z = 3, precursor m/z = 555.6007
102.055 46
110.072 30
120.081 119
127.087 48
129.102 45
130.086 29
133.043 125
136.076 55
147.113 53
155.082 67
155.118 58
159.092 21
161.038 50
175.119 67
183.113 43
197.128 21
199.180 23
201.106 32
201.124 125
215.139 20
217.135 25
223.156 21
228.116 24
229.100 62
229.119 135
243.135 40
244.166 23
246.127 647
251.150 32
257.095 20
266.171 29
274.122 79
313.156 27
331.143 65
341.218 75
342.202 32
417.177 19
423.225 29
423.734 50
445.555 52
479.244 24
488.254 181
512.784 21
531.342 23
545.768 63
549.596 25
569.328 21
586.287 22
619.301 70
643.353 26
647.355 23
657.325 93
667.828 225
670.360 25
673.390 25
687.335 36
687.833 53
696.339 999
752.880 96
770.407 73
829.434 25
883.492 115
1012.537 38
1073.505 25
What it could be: {"C[+57.0215]LGPFDEWESRLR": "confident, 99%"}
Calculated mass: 1663.7777 Da | Mass error: +1.6 ppm | Matched intensity: 67% | Bonds covered: 9 of 12 | Precursor neutral mass: 1663.780 Da
Fragment annotation:
175.119,y1
266.171,y4^2+
423.734,y6^2+
488.254,y7^2+
545.768,y8^2+
619.301,y9^2+
667.828,y10^2+
445.555,y10^3+
696.339,y11^2+
752.880,y12^2+
274.122,b2
331.143,b3
643.353,y5-NH3
829.434,y6-NH3
479.244,y7-H2O^2+
1073.505,y8-NH3
687.335,y11-H2O^2+
133.043,a1
246.127,a2
549.596,precursor-H2O^3+
127.087,int. GP-CO
155.082,int. GP
417.177,int. GPFD
102.055,immonium E
120.081,immonium F
159.092,immonium W
687.833,y11-H2O^2+ M+1

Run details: Taxon: Homo sapiens. Experimental condition: method: Q Exactive, LC-MS/MS. The proteins underwent trypsin digestion. Fragmentation type: HCD.